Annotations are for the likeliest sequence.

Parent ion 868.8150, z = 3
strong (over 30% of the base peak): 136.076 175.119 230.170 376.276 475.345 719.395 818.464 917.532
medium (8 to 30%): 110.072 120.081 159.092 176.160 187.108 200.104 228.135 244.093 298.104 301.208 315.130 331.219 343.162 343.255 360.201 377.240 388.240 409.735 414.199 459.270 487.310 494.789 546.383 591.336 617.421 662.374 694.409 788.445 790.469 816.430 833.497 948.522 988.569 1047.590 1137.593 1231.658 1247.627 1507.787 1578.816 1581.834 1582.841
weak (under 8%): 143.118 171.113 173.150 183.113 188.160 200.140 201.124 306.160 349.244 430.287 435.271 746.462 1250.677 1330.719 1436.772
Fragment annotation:
whole tag: 230.17
b6: 818.46
y1: 376.28
b5: 719.40
b7: 917.53
immonium Y: 136.08
y2: 475.35
y7: 948.52
y3: 546.38
int AQD: 315.13
y4: 617.42
b10: 1231.66
b8: 988.57
b1: 331.22
int QD: 244.09
int VQ: 228.14
y6: 833.50
int VAQD: 414.20
a6: 790.47
b4: 662.37
y8: 1047.59
int AQ: 200.10
b3: 591.34
int QDV: 343.16
int VA: 171.11
b11: 1330.72
y5: 746.46
int VA-CO: 143.12
int VQ-CO: 200.14
Ranked matches:
  (tmt)-TPYAGVVAQDVVQVDSEAAVK(tmt) 99%
Formula: C110[13C]8H192N26[15N]2O37; Theoretical neutral mass: 2603.4212 Da; Explained intensity: 64%; Precursor neutral mass: 2603.423 Da; Order not fixed by the main ion series: P2-Y3, Q9-D10, V12-Q13

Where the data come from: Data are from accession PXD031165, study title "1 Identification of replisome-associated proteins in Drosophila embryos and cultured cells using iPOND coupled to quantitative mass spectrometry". Sampled organism(s): Drosophila melanogaster. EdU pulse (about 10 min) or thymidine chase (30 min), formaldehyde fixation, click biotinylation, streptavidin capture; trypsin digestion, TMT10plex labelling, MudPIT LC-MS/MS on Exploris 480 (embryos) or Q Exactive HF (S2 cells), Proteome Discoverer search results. The sample: extract: iPOND streptavidin pull-down of EdU-labelled nascent chromatin; multiplexed conditions: EdU pulse and thymidine chase replicates. Proteins were proteolysed with trypsin. Fragmentation was done with HCD.